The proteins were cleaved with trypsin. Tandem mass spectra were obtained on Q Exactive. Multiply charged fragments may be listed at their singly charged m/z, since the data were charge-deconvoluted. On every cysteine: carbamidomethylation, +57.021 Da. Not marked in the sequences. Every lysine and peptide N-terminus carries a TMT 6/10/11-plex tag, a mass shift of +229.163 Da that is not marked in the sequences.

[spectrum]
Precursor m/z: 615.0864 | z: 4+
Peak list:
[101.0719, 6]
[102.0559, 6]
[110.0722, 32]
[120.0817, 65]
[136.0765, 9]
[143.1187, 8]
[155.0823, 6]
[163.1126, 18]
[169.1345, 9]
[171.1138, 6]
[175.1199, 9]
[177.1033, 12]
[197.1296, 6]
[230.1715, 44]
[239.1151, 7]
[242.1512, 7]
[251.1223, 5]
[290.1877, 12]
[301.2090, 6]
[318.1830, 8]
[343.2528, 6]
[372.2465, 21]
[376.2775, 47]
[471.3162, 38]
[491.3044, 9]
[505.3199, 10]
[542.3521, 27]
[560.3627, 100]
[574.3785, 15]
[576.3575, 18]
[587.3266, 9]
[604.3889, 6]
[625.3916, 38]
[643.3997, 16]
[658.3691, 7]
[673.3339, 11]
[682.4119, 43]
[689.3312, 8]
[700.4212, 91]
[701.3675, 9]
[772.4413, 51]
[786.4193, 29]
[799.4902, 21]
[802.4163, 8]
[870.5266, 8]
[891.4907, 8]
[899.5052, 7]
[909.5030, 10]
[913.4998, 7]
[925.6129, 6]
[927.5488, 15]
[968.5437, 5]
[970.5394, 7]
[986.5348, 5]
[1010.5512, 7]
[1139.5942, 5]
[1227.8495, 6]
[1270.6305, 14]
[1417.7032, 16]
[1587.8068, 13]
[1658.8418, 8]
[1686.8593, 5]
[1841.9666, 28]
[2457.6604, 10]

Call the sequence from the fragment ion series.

A neutral mass of 2456.316 Da follows from the precursor at m/z 615.0864 with charge 4+.

y fragments, read from the C-terminus, starting with one water and one proton (19.018):
y1 376.2775: +357.2597 = K(+229.16)
y3 560.3627: +184.0852 = maybe P + S; order not shown
y5 772.4413: +212.0786 = maybe D + P; order not shown
y6 909.5030: +137.0617 = H
y7 1010.5512: +101.0482 = T
y8 1139.5942: +129.0430 = E
y9 1270.6305: +131.0363 = M
y10 1417.7032: +147.0727 = F
y12 1587.8068: +170.1036 = maybe A + V, or G + L/I; order not shown
y13 1658.8418: +71.0350 = A
The gap from the last y ion to the whole peptide (MH+) is 798.48, which corresponds to a gap, not read here

Starting from a proton (1.007), the b series reads from the N-terminus:
b1 301.2090: +300.2017 = A with the terminal +229.16
b2 372.2465: +71.0375 = A
b3 471.3162: +99.0697 = V
b4 542.3521: +71.0359 = A
b5 643.3997: +101.0476 = T
b6 700.4212: +57.0215 = G
b7 799.4902: +99.0690 = V
b8 870.5266: +71.0364 = A
b9 927.5488: +57.0222 = G

Given the precursor mass, the b ion at 927.5488 and the y ion at 1417.7032 break bonds that are 113.08 apart: L/I

These singly charged ions give only part of the sequence: AAVATGVAGLFMETH<212.0786><184.0852>K. Any L could be I.

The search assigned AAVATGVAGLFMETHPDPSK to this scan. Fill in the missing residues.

Gap 212.0786 -> PD (212.080)
Gap 184.0852 -> PS (184.085)
The whole peptide comes to 2456.314 Da, against 2456.316 measured.

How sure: 0.99
Fragment assignments:
ion	m/z
Imm-E	102.0559
Imm-H	110.0722
Imm-F	120.0817
internal AV-CO	143.1187
internal AV	171.1138
whole tag	230.1715
internal TH	239.1151
internal AVA	242.1512
b1	301.2090
internal GLF	318.1830
b2	372.2465
y1	376.2775
b3	471.3162
b4	542.3521
y3	560.3627
b5-H2O	625.3916
b5	643.3997
y4-NH3	658.3691
b6-H2O	682.4119
b6	700.4212
y5	772.4413
b7	799.4902
b8	870.5266
y6-H2O	891.4907
y6	909.5030
b9	927.5488
y7	1010.5512
y8	1139.5942
y9	1270.6305
y10	1417.7032
y12	1587.8068
y13	1658.8418